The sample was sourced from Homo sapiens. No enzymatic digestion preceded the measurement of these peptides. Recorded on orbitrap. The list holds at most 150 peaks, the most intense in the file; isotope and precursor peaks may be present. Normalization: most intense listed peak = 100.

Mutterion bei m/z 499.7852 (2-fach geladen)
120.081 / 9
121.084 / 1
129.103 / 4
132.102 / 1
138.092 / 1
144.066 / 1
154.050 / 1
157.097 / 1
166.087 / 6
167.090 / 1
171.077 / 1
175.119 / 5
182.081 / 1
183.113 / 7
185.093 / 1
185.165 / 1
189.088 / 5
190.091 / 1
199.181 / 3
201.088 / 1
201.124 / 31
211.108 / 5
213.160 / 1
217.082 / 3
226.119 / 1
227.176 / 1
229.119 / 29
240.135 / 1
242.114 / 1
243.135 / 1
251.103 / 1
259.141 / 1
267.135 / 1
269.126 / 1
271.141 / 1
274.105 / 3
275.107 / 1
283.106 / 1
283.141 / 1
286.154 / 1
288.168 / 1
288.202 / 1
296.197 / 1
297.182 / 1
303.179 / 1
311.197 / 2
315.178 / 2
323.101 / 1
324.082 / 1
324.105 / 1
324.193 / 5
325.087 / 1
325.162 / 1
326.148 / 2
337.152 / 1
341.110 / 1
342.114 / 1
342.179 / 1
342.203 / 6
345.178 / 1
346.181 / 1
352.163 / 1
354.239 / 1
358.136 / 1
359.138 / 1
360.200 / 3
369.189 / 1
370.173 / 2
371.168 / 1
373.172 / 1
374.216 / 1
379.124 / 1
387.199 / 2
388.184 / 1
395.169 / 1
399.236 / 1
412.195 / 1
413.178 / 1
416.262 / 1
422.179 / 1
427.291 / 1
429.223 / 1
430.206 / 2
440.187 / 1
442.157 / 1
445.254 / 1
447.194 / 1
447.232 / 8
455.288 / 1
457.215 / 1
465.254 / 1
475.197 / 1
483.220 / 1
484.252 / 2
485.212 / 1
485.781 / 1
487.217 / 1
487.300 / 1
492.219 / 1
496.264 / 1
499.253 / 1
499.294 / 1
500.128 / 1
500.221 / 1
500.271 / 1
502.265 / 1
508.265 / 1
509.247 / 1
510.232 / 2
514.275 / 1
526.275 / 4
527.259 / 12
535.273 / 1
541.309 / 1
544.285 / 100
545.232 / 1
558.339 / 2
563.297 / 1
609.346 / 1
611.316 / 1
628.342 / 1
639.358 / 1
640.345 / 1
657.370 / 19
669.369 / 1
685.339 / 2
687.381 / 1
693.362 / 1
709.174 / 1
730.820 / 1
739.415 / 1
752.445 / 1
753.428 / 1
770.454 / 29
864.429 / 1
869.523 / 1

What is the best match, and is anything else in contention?
EVLLPSGQR
Probability: 99%

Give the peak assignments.
157.097	internal PS-CO
175.119	y1
185.093	internal PS
185.165	internal VL-CO
199.181	internal LL-CO
201.124	a2
211.108	b2-H2O
213.160	internal VL
227.176	internal LL
229.119	b2
242.114	internal PSG
286.154	y2-NH3
303.179	y2
324.193	b3-H2O
342.203	b3
360.200	y3
370.173	internal PSGQ
427.291	a4
429.223	y4-H2O
430.206	y4-NH3
447.232	y4
455.288	b4
526.275	y5-H2O
527.259	y5-NH3
544.285	y5
639.358	y6-H2O
640.345	y6-NH3
657.370	y6
752.445	y7-H2O
753.428	y7-NH3
770.454	y7
869.523	y8

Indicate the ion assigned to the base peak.
At m/z 544.285 the ion is y5, which denotes the last 5 residues (PSGQR), charge 1+.

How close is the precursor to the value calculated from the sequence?
The calculated m/z equals 499.7851; accordingly, the error equals +0.2 ppm.